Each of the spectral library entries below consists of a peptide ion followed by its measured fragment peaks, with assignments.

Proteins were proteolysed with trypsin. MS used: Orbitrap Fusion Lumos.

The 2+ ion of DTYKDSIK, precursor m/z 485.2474
126.055 (5)
129.066 (3)
129.102 (60) (y_1-H2O)
130.086 (48) (y_1-NH3)
136.076 (54) (immonium Y)
144.065 (29)
147.113 (62) (y_1)
171.077 (5)
173.128 (6)
189.087 (52) (a_2)
199.071 (6) (b_2-H2O)
217.082 (18) (b_2)
226.118 (3)
237.123 (14)
244.128 (7) (int(KD))
260.196 (10) (y_2)
292.165 (12) (int(YK))
298.138 (4)
331.160 (4) (int(KDS))
334.139 (4)
347.228 (29) (y_3)
359.156 (3)
362.133 (9) (b_3-H2O)
389.188 (3)
407.192 (5) (int(YKD))
416.248 (4)
426.236 (5)
442.277 (3)
444.242 (15) (y_4-H2O)
462.255 (36) (y_4)
467.732 (3)
472.238 (4)
476.244 (14) (prec-H2O 2+)
494.225 (6) (int(YKDS))
508.239 (6) (b_4)
513.318 (4)
572.349 (6)
579.313 (8)
587.247 (3)
589.302 (3)
590.350 (57) (y_5)
605.254 (8) (b_5-H2O)
606.245 (3) (b_5-NH3)
607.311 (9)
623.264 (16) (b_5)
642.363 (3)
682.304 (4) (a_6)
691.335 (3)
692.286 (16) (b_6-H2O)
710.297 (26) (b_6)
735.401 (4) (y_6-H2O)
753.413 (100) (y_6)
759.363 (3)
770.416 (7)
777.375 (4)
795.382 (6) (a_7)
805.370 (7) (b_7-H2O)
823.378 (3) (b_7)
836.447 (8) (y_7-H2O)
846.434 (3)
854.459 (33) (y_7)
864.443 (8)
952.468 (15)
969.487 (56) (prec)
Confidence in the match: 99%

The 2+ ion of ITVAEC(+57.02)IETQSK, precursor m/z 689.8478
129.102 (5) (y_1-H2O)
133.043 (4) (immonium C(cam))
142.122 (11)
143.117 (7) (int(VA-CO))
147.113 (7) (y_1)
169.133 (2)
171.113 (11) (int(VA))
173.092 (3) (int(AE-CO))
173.128 (21) (int(TV-CO))
187.144 (37) (a_2)
197.128 (48) (b_2-H2O)
201.087 (8) (int(AE))
201.123 (13) (int(TV))
202.083 (3)
215.139 (41) (b_2)
230.077 (13)
230.113 (4) (int(TQ))
234.144 (16) (y_2)
246.126 (4) (int(C(+57.02)I-CO))
251.174 (4)
270.107 (4)
272.159 (8) (int(TVA))
274.121 (5) (int(C(+57.02)I))
290.080 (5) (int(EC(+57.02)))
296.196 (44) (b_3-H2O)
300.157 (5) (int(VAE))
314.207 (4) (b_3)
326.170 (3)
329.145 (12)
344.191 (7) (y_3-H2O)
345.175 (9) (y_3-NH3)
361.115 (12) (int(AEC(+57.02)))
362.202 (12) (y_3)
383.189 (7)
385.153 (5) (int(EC(+57.02)I-H2O))
385.244 (4) (b_4)
401.203 (4) (int(TVAE))
403.163 (9) (int(EC(+57.02)I))
460.182 (3) (int(VAEC(+57.02)))
463.251 (40) (y_4)
474.197 (6) (int(AEC(+57.02)I))
486.202 (4)
496.278 (3) (b_5-H2O)
504.215 (2) (int(C(+57.02)IET))
574.282 (7) (y_5-H2O)
592.293 (38) (y_5)
603.246 (4)
615.246 (3)
632.268 (3)
686.278 (3)
705.378 (26) (y_6)
847.401 (3) (y_7-H2O)
848.376 (6) (y_7-NH3)
865.407 (58) (y_7)
889.479 (4)
976.435 (14) (y_8-H2O)
994.448 (59) (y_8)
1029.469 (4)
1047.475 (8) (y_9-H2O)
1049.511 (7)
1065.486 (100) (y_9)
1146.538 (4) (y_10-H2O)
1164.555 (46) (y_10)
1265.605 (18) (y_11)
Confidence in the match: 99%

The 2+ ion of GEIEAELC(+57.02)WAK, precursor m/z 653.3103
102.055 (6) (immonium E)
129.102 (6) (y_1-H2O)
130.086 (5) (y_1-NH3)
133.043 (2) (immonium C(cam))
141.066 (13)
147.113 (11) (y_1)
159.077 (25) (a_2)
159.091 (5) (immonium W)
183.076 (3) (int(EA-H2O))
187.071 (54) (b_2)
197.128 (5)
201.087 (6) (int(EA))
215.139 (24) (int(EI-CO))
218.150 (13) (y_2)
225.122 (3) (int(EI-H2O))
243.134 (29) (int(EI))
254.149 (4)
258.104 (2)
272.160 (5) (a_3)
274.121 (7) (int(LC(+57.02)))
300.155 (19) (b_3)
312.119 (4) (int(EAE-H2O))
314.170 (10) (int(IEA))
316.112 (6)
319.121 (7) (int(C(+57.02)W-CO))
324.145 (5)
330.129 (7) (int(EAE))
347.116 (10) (int(C(+57.02)W))
369.139 (3)
369.192 (3)
383.192 (3)
385.153 (5) (int(ELC(+57.02)-H2O))
387.152 (4)
401.204 (3) (a_4)
403.163 (6) (int(ELC(+57.02)))
404.228 (33) (y_3)
418.154 (8) (int(C(+57.02)WA))
425.203 (5)
429.197 (5) (b_4)
443.212 (5) (int(EIEA))
460.196 (4)
474.201 (6) (int(AELC(+57.02)))
500.234 (3) (b_5)
531.236 (2) (int(LC(+57.02)WA))
547.190 (2)
564.259 (42) (y_4)
569.269 (3)
585.232 (5)
603.246 (4)
632.287 (4)
640.308 (2)
660.277 (5)
677.344 (36) (y_5)
698.315 (2)
731.312 (4)
788.376 (4) (y_6-H2O)
789.324 (4)
806.385 (40) (y_6)
860.363 (3)
877.422 (100) (y_7)
981.504 (2)
988.453 (19) (y_8-H2O)
1006.464 (83) (y_8)
1119.550 (17) (y_9)
Confidence in the match: 99%

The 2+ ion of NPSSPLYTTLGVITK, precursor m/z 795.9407
129.102 (8) (y_1-H2O)
130.086 (4) (y_1-NH3)
147.112 (9) (y_1)
157.097 (6) (int(GV))
167.081 (7) (int(PS-H2O))
183.149 (16) (int(PL-CO))
184.108 (16) (a_2)
185.092 (7) (int(PS))
195.076 (28) (b_2-NH3)
211.144 (15) (int(PL))
212.103 (49) (b_2)
230.149 (5) (y_2-H2O)
236.103 (4)
240.097 (6)
248.160 (23) (y_2)
254.113 (20) (int(PSS-H2O))
263.114 (22)
264.096 (21)
272.124 (4) (int(PSS))
280.165 (5) (int(SPL-H2O))
281.124 (32) (b_3-H2O)
282.105 (16) (b_3-NH3)
298.176 (4) (int(SPL))
299.135 (8) (b_3)
323.133 (6)
333.118 (5)
350.145 (36)
351.131 (13)
361.243 (19) (y_3)
368.156 (21) (b_4-H2O)
369.144 (11) (b_4-NH3)
371.228 (7) (int(TLGV))
374.206 (11) (int(PLY))
386.167 (4) (b_4)
407.155 (4)
454.266 (4)
457.247 (6)
460.309 (6) (y_4)
472.278 (4)
475.253 (6) (int(PLYT))
517.334 (27) (y_5)
558.288 (10)
617.331 (5)
630.418 (14) (y_6)
671.373 (9)
689.386 (6) (int(PLYTTL))
710.383 (4)
728.397 (6)
731.468 (20) (y_7)
746.410 (19)
817.482 (5)
827.463 (8)
832.514 (38) (y_8)
845.478 (12)
932.504 (4)
958.559 (7)
995.573 (46) (y_9)
1034.522 (6)
1108.659 (15) (y_10)
1187.702 (5) (y_11-H2O)
1205.711 (100) (y_11)
1292.743 (23) (y_12)
1379.770 (4) (y_13)
1380.797 (5)
Confidence in the match: 99%